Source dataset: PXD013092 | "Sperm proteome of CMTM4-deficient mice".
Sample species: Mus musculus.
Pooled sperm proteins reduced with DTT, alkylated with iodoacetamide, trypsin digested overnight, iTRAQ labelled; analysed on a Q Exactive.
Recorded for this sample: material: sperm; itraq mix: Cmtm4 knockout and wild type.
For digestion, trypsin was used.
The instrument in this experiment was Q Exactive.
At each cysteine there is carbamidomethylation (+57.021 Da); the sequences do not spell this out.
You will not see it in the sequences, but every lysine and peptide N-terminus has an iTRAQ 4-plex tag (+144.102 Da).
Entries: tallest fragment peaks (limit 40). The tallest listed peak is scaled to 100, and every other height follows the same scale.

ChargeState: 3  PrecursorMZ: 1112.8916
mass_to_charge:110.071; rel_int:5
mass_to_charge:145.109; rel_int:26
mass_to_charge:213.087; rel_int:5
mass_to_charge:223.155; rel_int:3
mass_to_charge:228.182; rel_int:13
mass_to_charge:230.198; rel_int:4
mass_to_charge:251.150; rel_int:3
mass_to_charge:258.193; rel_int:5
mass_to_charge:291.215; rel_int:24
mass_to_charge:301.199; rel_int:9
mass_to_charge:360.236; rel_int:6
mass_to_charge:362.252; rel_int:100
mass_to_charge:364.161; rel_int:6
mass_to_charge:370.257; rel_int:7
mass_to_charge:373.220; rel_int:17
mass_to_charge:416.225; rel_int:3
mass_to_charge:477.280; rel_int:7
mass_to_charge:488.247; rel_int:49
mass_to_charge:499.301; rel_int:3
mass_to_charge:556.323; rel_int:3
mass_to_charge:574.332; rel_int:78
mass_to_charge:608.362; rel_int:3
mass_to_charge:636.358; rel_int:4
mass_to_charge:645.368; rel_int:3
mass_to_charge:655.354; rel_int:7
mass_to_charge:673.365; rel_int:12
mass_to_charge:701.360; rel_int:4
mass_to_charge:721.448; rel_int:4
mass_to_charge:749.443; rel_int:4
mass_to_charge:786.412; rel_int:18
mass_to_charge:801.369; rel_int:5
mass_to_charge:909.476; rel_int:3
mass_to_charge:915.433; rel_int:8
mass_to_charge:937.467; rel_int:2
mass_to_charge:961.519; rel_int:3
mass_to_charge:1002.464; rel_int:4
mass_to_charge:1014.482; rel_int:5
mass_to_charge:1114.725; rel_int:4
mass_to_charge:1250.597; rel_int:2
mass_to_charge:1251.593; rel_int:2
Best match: IDDPTDSKPEDWDKPEHIPDPDAK, highly likely
Calculated mass: 3335.6645 Da
Precursor error: -3.4 ppm
Share of listed intensity explained: 85%
Taxon: Mus musculus
Order taken from the database: P4-D6, S7-I18, P19-D20
Marked peaks: 291.215 y_1, 362.252 y_2, 477.280 y_3, 574.332 y_4, 786.412 y_6, 258.193 b_1, 373.220 b_2, 488.247 b_3, 801.369 b_6, 556.323 y_4-H2O, 909.476 y_13-H2O(2+), 230.198 a_1, 213.087 DP internal, 223.155 HI-CO internal, 251.150 HI internal, 360.236 SK internal, 364.161 PEH internal, 370.257 KP internal, 499.301 KPE internal, 636.358 KPEH internal, 673.365 PTDSK internal, 915.433 PEDWDK internal, 110.071 imm H, 145.109 tag ion